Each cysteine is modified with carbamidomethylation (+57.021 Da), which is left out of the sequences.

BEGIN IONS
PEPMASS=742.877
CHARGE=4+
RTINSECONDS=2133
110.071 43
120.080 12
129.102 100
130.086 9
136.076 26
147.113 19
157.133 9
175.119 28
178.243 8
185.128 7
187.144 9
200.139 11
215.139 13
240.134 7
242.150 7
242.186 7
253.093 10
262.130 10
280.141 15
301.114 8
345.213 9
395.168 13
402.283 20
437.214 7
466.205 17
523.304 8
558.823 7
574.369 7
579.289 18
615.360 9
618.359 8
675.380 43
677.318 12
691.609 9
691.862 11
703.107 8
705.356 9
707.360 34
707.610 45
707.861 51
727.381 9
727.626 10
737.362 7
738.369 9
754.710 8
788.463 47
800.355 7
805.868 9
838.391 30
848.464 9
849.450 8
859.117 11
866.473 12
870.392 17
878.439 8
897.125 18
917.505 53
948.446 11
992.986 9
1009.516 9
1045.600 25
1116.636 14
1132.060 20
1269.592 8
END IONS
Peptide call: AAHDAIKPM[+15.9949]CEIQEELAKELGTDVKR 0.99
Modifications: oxidation on M9 | Intensity explained: 61% | Cleavages seen: 18 of 25 | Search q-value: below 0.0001 | Measured neutral mass: 2967.479 Da
Assignments:
mz,ion
175.119,y1
402.283,y3
618.359,y5
675.380,y6
788.463,y7
917.505,y8
1045.600,y9
523.304,y9^2+
1116.636,y10
558.823,y10^2+
615.360,y11^2+
1009.516,y17^2+
754.710,y19^3+
897.125,y23^3+
707.360,y24^4+
280.141,b3
395.168,b4
466.205,b5
579.289,b6
677.318,b12^2+
805.868,b14^2+
870.392,b15^2+
262.130,b3-H2O
738.369,precursor-H2O^4+
157.133,internal AI-CO
185.128,internal AI
200.139,internal AK
242.150,internal IQ
242.186,internal IK
253.093,internal HD
437.214,internal HDAI
110.071,H immonium
707.610,y24^4+ 13C
707.861,y24^4+ 13C2

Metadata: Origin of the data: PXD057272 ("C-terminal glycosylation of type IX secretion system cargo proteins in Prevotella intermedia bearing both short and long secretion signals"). This one is from Prevotella intermedia ATCC 25611 = DSM 20706. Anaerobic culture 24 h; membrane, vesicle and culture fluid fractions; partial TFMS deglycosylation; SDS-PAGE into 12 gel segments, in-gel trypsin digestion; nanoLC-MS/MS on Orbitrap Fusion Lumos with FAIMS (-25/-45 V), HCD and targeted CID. Experimental condition: strain: ATCC 25611; medium: brain-heart infusion and tryptic soy broth with hemin, vitamin K and cysteine; time: 24 h growth. The sample was digested using trypsin. Instrument of acquisition: Orbitrap Fusion Lumos.